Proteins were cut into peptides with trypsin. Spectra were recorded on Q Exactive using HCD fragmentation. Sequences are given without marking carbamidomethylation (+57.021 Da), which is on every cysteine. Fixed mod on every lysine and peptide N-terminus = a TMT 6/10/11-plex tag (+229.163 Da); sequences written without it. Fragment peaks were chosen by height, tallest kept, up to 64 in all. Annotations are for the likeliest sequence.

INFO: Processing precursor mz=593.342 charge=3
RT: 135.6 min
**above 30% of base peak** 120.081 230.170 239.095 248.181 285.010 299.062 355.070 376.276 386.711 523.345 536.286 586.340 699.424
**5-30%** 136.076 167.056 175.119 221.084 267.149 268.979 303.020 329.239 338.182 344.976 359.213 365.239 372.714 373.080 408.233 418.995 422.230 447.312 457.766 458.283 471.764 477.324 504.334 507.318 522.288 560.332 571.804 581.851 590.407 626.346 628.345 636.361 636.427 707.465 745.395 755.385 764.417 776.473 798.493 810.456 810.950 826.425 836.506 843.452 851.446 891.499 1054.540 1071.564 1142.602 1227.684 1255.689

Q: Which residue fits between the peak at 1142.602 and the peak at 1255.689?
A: Gap: 113.087 | Match: leucine or isoleucine (L/I) | Residue mass: 113.084

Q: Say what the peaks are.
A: 376.276 is y1 +K; 523.345 is y2 +F; 636.427 is y3 +L; 707.465 is y4 +A; 836.506 is y5 +E; 359.213 is b1 +E; 386.711 is b4^2+ +RQE; 843.452 is b5 +A; 422.230 is b5^2+; 471.764 is b6^2+ +V; 1071.564 is b7 +E; 536.286 is b7^2+; 1142.602 is b8 +A; 571.804 is b8^2+; 1255.689 is b9 +L; 628.345 is b9^2+; 626.346 is b3-NH3; 755.385 is b4-NH3; 826.425 is b5-NH3; 1054.540 is b7-NH3; 1227.684 is a9; 120.081 is Imm-F; 230.170 is cleaved tag

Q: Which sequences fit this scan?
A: ERQEAVEALFK, 90%

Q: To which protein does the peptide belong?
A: Protein DOP1B (DOP1B, Q9Y3R5), residues 1216 to 1226.